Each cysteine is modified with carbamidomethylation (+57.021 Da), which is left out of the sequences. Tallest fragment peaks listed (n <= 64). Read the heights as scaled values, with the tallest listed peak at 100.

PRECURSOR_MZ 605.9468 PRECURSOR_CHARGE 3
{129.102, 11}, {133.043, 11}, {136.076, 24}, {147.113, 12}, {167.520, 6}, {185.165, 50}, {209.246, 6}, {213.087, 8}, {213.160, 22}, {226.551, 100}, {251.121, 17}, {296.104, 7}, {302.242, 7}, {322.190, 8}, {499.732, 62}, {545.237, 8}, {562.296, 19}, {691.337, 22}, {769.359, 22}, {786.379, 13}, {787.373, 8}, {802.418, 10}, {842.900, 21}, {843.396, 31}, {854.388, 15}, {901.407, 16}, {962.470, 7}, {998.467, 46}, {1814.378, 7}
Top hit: MFNRPGVCYESAQTR
Confidence: highly likely
Alternatives: none close
Calculated mass: 1814.8192 Da; Share of listed intensity explained: 32%; Bond coverage: 6 of 14; Neutral mass: 1814.819 Da; Order taken from the database: N3-V7, S11-R15
Peak assignments: immonium C(cam) 133.043 | immonium Y 136.076 | a2 251.121 | y5 562.296 | y6 691.337 | y13^2+ 769.359 | b7 802.418 | y14^2+ 842.900 | y14^2+ isotope 843.396 | y7 854.388

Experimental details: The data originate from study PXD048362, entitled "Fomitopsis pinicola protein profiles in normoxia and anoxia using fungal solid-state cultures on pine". Taxon: Fomitopsis pinicola. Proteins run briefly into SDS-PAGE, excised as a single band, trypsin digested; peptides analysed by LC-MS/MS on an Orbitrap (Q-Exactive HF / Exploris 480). The peptides come from proteins digested with trypsin. Data acquired on Orbitrap Exploris 480.